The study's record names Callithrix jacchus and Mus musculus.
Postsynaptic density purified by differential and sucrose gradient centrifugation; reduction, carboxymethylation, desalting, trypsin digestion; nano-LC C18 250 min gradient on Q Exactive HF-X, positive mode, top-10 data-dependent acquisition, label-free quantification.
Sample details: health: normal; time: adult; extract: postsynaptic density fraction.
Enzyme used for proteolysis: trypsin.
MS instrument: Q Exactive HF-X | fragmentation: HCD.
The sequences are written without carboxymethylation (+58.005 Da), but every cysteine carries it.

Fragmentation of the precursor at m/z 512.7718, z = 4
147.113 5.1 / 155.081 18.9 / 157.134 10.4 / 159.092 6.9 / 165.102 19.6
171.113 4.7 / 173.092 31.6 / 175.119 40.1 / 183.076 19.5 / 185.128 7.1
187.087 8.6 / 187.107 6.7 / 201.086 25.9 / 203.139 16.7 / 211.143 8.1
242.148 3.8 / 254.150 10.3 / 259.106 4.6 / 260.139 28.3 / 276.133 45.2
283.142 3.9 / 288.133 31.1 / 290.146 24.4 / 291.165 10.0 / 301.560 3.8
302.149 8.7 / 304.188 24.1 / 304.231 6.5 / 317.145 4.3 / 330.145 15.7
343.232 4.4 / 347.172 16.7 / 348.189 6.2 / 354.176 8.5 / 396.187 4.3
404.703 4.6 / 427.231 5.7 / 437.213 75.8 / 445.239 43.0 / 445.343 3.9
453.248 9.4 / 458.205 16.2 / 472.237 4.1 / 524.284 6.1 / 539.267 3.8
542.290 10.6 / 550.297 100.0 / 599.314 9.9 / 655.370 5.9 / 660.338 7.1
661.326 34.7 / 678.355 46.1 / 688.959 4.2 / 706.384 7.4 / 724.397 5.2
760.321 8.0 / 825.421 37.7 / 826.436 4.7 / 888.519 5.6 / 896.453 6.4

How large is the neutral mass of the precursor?
M = (m/z − 1.00728) × 4 = 2047.058 Da.

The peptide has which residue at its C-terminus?
Lysine, K.

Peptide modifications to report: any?
No, there is none to report.

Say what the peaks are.
y1 +K = 147.113, y3 +SG = 291.165, y4 +G = 348.189, y5 +P = 445.239, y6 +P = 542.290, y7 +G = 599.314, y8 +C = 760.321, y9(2+) +L = 437.213, y14(2+) = 724.397, b2 +TW = 288.133, y2-NH3 = 187.107, y5-H2O = 427.231, y6-H2O = 524.284, a2 = 260.139, int(PPGSG) = 396.187, Imm-W = 159.092

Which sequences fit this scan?
TWLAEHKPLVLCGPPGSGK (99%)

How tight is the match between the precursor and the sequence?
Calculated m/z 512.7713 implies an error of +1.0 ppm.

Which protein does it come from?
Cytoplasmic dynein 1 heavy chain 1 (Dync1h1, Q9JHU4, Mus musculus), residues 2581 to 2599; it is shared, with other genes numbering 1.

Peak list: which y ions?
y1, y3, y4, y5, y6, y7, y8, y9 and y14.

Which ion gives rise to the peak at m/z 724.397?
m/z 724.397 corresponds to y14(2+), i.e. the last 14 residues (HKPLVLCGPPGSGK), charge 2+.